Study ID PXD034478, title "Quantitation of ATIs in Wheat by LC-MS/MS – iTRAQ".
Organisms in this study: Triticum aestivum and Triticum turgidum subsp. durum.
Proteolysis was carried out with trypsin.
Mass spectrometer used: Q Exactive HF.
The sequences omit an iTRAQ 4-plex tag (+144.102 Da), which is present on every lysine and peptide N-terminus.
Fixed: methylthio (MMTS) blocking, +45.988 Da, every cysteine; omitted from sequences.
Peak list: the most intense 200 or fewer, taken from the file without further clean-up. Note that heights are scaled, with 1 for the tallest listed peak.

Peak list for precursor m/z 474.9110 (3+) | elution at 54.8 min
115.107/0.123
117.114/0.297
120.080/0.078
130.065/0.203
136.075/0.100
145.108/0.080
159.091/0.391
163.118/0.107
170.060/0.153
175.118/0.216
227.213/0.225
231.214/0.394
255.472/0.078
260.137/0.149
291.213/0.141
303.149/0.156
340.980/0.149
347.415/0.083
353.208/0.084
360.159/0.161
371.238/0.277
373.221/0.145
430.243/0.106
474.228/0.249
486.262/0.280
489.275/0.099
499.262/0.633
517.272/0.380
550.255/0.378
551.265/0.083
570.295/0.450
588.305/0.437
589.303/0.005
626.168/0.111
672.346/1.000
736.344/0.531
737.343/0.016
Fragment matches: tag reporter at 115.107, tag reporter at 117.114, tag ion at 145.108, imm(W) at 159.091, y1 at 175.118, b1 at 260.137, y5-NH3^2+ at 360.159, y3-CH4SO at 371.238, b2 at 373.221, b3 at 430.243, a4 at 489.275, b4-H2O at 499.262, b4 at 517.272, y4 at 550.255, b5-H2O at 570.295, b5 at 588.305, b5 isotope at 589.303, y5-CH4SO at 672.346, y5 at 736.344, y5 isotope at 737.343
Peptide candidates:
1. DLGSAVWDM[Oxidation]IR (confidence 99%)
PTMs: oxidation on M9
Chemical formula: C59[13C]3H99N16[15N]O19S
Bond coverage: 8 of 10
Observed mass: 1421.711 Da
Residues the ladder does not order: D8-I10